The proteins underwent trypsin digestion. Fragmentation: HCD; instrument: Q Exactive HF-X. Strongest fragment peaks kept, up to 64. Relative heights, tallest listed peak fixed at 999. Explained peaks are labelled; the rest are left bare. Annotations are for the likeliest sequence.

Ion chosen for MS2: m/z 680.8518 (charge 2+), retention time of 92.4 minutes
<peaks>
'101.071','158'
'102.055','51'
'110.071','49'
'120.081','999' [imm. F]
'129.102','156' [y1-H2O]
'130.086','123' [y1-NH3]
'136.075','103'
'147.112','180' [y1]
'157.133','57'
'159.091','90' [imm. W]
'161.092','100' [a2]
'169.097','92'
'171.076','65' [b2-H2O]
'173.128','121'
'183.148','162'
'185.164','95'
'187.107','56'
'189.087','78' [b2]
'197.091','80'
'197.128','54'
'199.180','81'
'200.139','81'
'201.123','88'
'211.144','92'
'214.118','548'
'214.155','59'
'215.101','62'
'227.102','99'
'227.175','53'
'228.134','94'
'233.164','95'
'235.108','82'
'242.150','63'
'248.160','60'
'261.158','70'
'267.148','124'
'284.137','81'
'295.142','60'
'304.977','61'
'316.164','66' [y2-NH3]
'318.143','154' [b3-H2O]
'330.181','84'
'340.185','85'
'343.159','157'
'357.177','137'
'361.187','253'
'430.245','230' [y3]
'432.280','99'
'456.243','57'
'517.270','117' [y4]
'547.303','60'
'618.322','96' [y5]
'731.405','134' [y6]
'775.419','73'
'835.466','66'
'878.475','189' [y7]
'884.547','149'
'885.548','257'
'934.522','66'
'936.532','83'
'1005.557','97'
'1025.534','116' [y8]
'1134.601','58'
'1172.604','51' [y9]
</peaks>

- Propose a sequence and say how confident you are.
  #1 TSFFFLTSPWK 0.99

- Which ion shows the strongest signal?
  The peak at m/z 120.081 is imm. F: the immonium ion of phenylalanine.